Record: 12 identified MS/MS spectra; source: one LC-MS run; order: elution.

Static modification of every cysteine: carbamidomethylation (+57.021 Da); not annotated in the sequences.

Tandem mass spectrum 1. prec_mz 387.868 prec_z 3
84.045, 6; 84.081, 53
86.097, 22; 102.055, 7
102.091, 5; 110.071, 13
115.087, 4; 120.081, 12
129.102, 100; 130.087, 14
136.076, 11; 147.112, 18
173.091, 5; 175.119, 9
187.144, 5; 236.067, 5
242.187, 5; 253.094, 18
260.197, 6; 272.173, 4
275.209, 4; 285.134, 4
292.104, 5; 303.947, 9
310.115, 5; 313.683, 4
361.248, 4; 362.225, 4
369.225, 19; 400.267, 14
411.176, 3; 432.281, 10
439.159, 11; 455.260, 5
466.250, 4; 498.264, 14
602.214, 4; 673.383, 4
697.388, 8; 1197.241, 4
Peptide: DHGEYKATLK
Certainty: very high
Formula: C51H80N14O17 | Monoisotopic mass: 1160.5826 Da | Backbone bonds with an ion: 8 of 9 | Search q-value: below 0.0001
Peak assignments: 84.045 [Imm-E-H2O], 84.081 [Imm-K-NH3], 86.097 [Imm-L/I], 102.055 [Imm-E], 110.071 [Imm-H], 129.102 [y1-H2O], 130.087 [y1-NH3], 136.076 [Imm-Y], 147.112 [y1], 242.187 [y2-H2O], 253.094 [b2], 260.197 [y2], 272.173 [y5-NH3++], 292.104 [b3-H2O], 310.115 [b3], 361.248 [y3], 362.225 [y6++], 432.281 [y4], 439.159 [b4], 455.260 [y8++], 602.214 [b5]

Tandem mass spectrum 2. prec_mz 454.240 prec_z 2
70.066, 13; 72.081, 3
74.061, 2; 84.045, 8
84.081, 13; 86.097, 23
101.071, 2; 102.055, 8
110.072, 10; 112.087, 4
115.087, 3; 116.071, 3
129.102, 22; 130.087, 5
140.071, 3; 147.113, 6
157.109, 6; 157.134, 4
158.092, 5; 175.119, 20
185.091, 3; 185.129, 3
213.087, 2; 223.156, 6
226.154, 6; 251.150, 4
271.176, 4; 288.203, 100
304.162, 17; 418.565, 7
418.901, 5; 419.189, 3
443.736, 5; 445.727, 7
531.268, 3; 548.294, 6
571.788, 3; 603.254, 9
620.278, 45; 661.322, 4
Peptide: RQGYDLR
Certainty: high
Formula: C38H62N14O12 | Monoisotopic mass: 906.4672 Da | Backbone bonds with an ion: 2 of 6 | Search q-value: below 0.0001
Peak assignments: 84.045 [Imm-Q-NH3], 86.097 [Imm-L/I], 101.071 [Imm-Q], 112.087 [Imm-R-NH3], 157.109 [y1-H2O], 158.092 [y1-NH3], 175.119 [y1], 271.176 [y2-NH3], 288.203 [y2], 445.727 [parent-NH3++], 548.294 [y4-H2O], 603.254 [b5-NH3], 620.278 [b5]

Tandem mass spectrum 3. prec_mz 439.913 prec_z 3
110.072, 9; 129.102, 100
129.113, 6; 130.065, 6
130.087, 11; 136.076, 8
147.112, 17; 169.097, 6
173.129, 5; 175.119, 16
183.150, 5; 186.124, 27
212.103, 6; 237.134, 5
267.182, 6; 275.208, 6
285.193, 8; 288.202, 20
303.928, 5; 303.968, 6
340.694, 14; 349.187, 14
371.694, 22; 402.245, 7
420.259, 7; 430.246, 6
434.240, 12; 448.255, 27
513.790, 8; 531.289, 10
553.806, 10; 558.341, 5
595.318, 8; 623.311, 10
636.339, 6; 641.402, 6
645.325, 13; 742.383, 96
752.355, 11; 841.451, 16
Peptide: KYGKVPNENIR
Certainty: very high
Formula: C58H96N18O17 | Monoisotopic mass: 1316.7201 Da | Backbone bonds with an ion: 10 of 10 | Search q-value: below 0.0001
Peak assignments: 129.113 [Imm-R], 136.076 [Imm-Y], 175.119 [y1], 186.124 [internal-GK], 212.103 [internal-PN], 285.193 [internal-GKV], 288.202 [y2], 349.187 [b3], 371.694 [y6++], 402.245 [y3], 434.240 [parent-NH3+++], 448.255 [internal-YGKV], 513.790 [y9++], 531.289 [y4], 558.341 [b5-H2O], 595.318 [y10++], 645.325 [y5], 742.383 [y6], 841.451 [y7]

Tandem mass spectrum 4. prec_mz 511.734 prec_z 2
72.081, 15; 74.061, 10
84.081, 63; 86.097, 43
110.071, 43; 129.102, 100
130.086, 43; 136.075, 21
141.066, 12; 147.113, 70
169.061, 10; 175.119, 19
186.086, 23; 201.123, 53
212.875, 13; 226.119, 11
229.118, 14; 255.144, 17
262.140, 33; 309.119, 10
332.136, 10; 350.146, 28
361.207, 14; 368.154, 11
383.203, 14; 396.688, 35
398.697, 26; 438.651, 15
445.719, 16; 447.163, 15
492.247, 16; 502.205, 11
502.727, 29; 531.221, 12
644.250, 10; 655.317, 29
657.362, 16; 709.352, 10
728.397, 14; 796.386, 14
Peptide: ETHYMVDK
Certainty: very high
Formula: C44H67N11O15S | Monoisotopic mass: 1021.4539 Da | Backbone bonds with an ion: 6 of 7 | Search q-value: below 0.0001
Peak assignments: 72.081 [Imm-V], 74.061 [Imm-T], 84.081 [Imm-K-NH3], 110.071 [Imm-H], 129.102 [y1-H2O], 130.086 [y1-NH3], 136.075 [Imm-Y], 147.113 [y1], 262.140 [y2], 350.146 [b3-H2O], 361.207 [y3], 368.154 [b3], 396.688 [y6++], 492.247 [y4], 502.727 [parent-H2O++], 531.221 [b4], 644.250 [b5-H2O], 655.317 [y5]

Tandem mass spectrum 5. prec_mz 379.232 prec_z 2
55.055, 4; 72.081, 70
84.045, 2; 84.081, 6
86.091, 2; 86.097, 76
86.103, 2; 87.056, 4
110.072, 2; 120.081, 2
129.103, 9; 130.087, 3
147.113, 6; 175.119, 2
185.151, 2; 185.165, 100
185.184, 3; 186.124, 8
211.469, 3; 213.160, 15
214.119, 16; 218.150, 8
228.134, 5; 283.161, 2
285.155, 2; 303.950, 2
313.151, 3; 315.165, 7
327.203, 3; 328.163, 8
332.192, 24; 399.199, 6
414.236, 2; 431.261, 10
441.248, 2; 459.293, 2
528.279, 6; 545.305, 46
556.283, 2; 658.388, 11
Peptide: VINVNAK
Certainty: very high
Formula: C33H60N10O10 | Monoisotopic mass: 756.4494 Da | Backbone bonds with an ion: 6 of 6 | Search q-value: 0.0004
Peak assignments: 72.081 [Imm-V], 84.081 [Imm-K-NH3], 86.097 [Imm-L/I], 87.056 [Imm-N], 129.103 [y1-H2O], 130.087 [y1-NH3], 147.113 [y1], 185.165 [a2], 186.124 [internal-NV-CO], 213.160 [b2], 214.119 [internal-NV], 218.150 [y2], 228.134 [internal-IN], 285.155 [internal-VNA], 315.165 [y3-NH3], 327.203 [b3], 328.163 [internal-NVN], 332.192 [y3], 399.199 [internal-NVNA], 414.236 [y4-NH3], 431.261 [y4], 441.248 [internal-INVN], 528.279 [y5-NH3], 545.305 [y5], 658.388 [y6]

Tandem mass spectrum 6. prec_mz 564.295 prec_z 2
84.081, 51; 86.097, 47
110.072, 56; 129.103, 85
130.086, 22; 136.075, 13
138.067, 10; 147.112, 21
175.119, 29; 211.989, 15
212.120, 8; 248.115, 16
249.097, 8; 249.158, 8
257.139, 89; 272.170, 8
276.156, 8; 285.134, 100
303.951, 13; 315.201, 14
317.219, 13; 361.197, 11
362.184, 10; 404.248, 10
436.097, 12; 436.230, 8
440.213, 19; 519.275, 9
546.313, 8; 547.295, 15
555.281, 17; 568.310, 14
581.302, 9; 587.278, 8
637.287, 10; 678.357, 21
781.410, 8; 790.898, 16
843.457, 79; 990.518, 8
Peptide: HFPNIDKEK
Certainty: very high
Formula: C51H78N14O15 | Monoisotopic mass: 1126.5771 Da | Backbone bonds with an ion: 6 of 8 | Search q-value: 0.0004
Peak assignments: 84.081 [Imm-K-NH3], 86.097 [Imm-L/I], 110.072 [Imm-H], 129.103 [y1-H2O], 130.086 [y1-NH3], 147.112 [y1], 257.139 [a2], 276.156 [y2], 285.134 [b2], 404.248 [y3], 440.213 [internal-PNID], 519.275 [y4], 555.281 [parent-H2O++], 568.310 [internal-PNIDK], 843.457 [y7], 990.518 [y8]

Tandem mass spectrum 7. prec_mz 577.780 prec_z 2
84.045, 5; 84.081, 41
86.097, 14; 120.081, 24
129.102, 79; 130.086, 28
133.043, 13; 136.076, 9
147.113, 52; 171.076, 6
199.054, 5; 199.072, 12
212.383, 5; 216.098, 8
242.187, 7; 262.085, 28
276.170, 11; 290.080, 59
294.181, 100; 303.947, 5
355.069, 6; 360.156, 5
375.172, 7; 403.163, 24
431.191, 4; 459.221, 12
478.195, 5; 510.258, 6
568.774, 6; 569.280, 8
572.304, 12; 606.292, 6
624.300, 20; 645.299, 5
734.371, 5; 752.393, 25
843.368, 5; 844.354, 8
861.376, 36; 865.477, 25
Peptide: CEIKNTDFK
Certainty: very high
Formula: C49H79N13O17S | Monoisotopic mass: 1153.5438 Da | Backbone bonds with an ion: 6 of 8 | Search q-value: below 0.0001
Peak assignments: 84.045 [Imm-E-H2O], 84.081 [Imm-K-NH3], 86.097 [Imm-L/I], 120.081 [Imm-F], 129.102 [y1-H2O], 130.086 [y1-NH3], 133.043 [a1], 147.113 [y1], 216.098 [internal-NT], 242.187 [internal-IK], 262.085 [a2], 276.170 [y2-H2O], 290.080 [b2], 294.181 [y2], 375.172 [a3], 403.163 [b3], 431.191 [b7++], 459.221 [internal-KNTD], 478.195 [internal-NTDF], 510.258 [y4], 568.774 [parent-H2O++], 569.280 [parent-H2O++ isotope], 606.292 [y5-H2O], 624.300 [y5], 645.299 [b5], 752.393 [y6], 843.368 [b7-H2O], 844.354 [b7-NH3], 861.376 [b7], 865.477 [y7]

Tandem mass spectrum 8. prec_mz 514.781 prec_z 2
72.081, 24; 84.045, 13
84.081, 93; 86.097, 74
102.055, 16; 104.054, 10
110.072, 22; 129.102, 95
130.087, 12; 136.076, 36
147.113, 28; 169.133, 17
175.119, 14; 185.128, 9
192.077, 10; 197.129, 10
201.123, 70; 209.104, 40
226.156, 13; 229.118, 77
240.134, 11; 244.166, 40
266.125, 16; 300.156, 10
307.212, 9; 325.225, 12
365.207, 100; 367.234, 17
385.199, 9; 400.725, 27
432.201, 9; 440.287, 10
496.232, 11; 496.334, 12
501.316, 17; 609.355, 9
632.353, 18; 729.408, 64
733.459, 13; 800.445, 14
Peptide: DLAPMKTPR
Certainty: very high
Formula: C44H77N13O13S | Monoisotopic mass: 1027.5485 Da | Backbone bonds with an ion: 5 of 8 | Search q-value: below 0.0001
Peak assignments: 84.081 [Imm-K-NH3], 86.097 [Imm-L/I], 104.054 [Imm-M], 175.119 [y1], 185.128 [internal-LA], 201.123 [a2], 229.118 [b2], 300.156 [b3], 365.207 [y6++], 400.725 [y7++], 501.316 [y4], 632.353 [y5], 729.408 [y6], 800.445 [y7]

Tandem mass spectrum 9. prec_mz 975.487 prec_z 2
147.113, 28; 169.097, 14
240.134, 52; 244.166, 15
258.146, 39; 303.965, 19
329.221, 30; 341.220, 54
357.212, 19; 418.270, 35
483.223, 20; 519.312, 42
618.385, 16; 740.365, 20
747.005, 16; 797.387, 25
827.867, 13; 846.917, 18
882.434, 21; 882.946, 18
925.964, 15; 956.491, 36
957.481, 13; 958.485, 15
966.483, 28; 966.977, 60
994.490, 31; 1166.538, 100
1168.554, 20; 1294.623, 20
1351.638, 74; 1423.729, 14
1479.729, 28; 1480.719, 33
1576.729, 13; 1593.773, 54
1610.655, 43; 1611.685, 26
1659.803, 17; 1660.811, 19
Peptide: VSAVNGAGKGDSCEVTGTIK
Certainty: very high
Formula: C79H136N24O31S | Monoisotopic mass: 1948.9524 Da | Backbone bonds with an ion: 13 of 19 | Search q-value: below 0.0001
Peak assignments: 147.113 [y1], 169.097 [b2-H2O], 240.134 [b3-H2O], 258.146 [b3], 329.221 [a4], 357.212 [b4], 418.270 [y4], 519.312 [y5], 618.385 [y6], 740.365 [y15++], 797.387 [y16++], 846.917 [y17++], 882.434 [y18++], 925.964 [y19++], 956.491 [b11], 966.483 [parent-H2O++], 966.977 [parent-NH3++], 994.490 [y9], 1166.538 [y11], 1294.623 [y12], 1351.638 [y13], 1479.729 [y15], 1480.719 [y15 isotope], 1576.729 [y16-NH3], 1593.773 [y16]

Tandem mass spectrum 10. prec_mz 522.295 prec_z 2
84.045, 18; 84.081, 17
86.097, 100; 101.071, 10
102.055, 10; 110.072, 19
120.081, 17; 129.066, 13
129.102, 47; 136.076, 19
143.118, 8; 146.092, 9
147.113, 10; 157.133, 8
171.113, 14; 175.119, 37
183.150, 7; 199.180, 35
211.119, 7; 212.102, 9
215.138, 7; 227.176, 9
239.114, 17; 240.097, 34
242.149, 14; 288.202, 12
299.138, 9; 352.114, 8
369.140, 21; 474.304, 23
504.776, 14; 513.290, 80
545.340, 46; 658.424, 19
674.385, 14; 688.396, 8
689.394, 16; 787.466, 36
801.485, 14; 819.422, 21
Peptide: QQELASVLR
Certainty: very high
Formula: C44H78N14O15 | Monoisotopic mass: 1042.5771 Da | Backbone bonds with an ion: 6 of 8 | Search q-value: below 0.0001
Peak assignments: 84.045 [Imm-E-H2O], 86.097 [Imm-L/I], 101.071 [a1], 102.055 [Imm-E], 175.119 [y1], 239.114 [b2-H2O], 240.097 [b2-NH3], 288.202 [y2], 369.140 [b3-NH3], 474.304 [y4], 513.290 [parent-H2O++], 545.340 [y5], 658.424 [y6], 787.466 [y7]

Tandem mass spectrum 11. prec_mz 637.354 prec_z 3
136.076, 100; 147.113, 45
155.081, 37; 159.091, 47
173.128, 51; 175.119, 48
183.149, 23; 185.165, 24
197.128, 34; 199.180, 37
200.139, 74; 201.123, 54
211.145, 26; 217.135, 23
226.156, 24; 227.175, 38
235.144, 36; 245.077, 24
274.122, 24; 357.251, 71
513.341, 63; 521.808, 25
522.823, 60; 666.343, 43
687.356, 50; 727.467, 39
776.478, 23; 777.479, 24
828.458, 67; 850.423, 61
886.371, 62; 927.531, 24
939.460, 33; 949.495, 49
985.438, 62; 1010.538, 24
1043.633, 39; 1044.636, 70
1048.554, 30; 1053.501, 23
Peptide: ICPKPDDLPFATVVPLK
Certainty: high
Formula: C89H144N20O24S | Monoisotopic mass: 1909.0383 Da | Backbone bonds with an ion: 5 of 16 | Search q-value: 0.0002
Peak assignments: 147.113 [y1], 274.122 [b2], 357.251 [y3], 727.467 [y7], 939.460 [b8]

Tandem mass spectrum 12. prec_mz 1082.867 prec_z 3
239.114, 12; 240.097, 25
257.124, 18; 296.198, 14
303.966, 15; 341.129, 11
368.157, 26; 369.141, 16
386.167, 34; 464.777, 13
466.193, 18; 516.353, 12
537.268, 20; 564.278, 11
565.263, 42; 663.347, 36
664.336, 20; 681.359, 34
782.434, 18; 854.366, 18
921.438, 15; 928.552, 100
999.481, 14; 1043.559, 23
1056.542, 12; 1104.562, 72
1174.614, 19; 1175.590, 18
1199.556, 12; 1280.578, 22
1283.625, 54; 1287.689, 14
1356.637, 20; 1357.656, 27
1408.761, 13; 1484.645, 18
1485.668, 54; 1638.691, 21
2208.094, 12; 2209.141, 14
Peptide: QQEPVVPTCPPPGDLSAADLMDPSLDKAAVK
Certainty: high
Formula: C140H228N36O48S2 | Monoisotopic mass: 3245.5948 Da | Backbone bonds with an ion: 9 of 30 | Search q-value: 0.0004
Peak assignments: 239.114 [b2-H2O], 240.097 [b2-NH3], 257.124 [b2], 296.198 [internal-PVV], 368.157 [b3-H2O], 369.141 [b3-NH3], 386.167 [b3], 464.777 [y9++], 466.193 [b4-NH3], 516.353 [y5], 564.278 [b5-H2O], 565.263 [b5-NH3], 663.347 [b6-H2O], 664.336 [b6-NH3], 681.359 [b6], 928.552 [y9], 1043.559 [y10], 1104.562 [y22++], 1174.614 [y11], 1175.590 [y23-H2O++], 1283.625 [y25++], 1287.689 [y12], 1485.668 [b14-NH3], 2208.094 [y22]

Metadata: This sample is of Mus musculus origin. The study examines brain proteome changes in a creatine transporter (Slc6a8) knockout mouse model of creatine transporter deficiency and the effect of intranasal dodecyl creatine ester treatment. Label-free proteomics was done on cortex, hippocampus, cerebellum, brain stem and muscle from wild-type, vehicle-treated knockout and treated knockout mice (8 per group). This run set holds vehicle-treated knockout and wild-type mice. Tissue proteins run briefly into an SDS-PAGE gel, single band excised, trypsin digested; label-free shotgun LC-MS/MS on a Q Exactive HF; Mascot search against mouse SwissProt. The digestion used trypsin. Mass spectrometer: Q Exactive HF. Fragmentation method: HCD.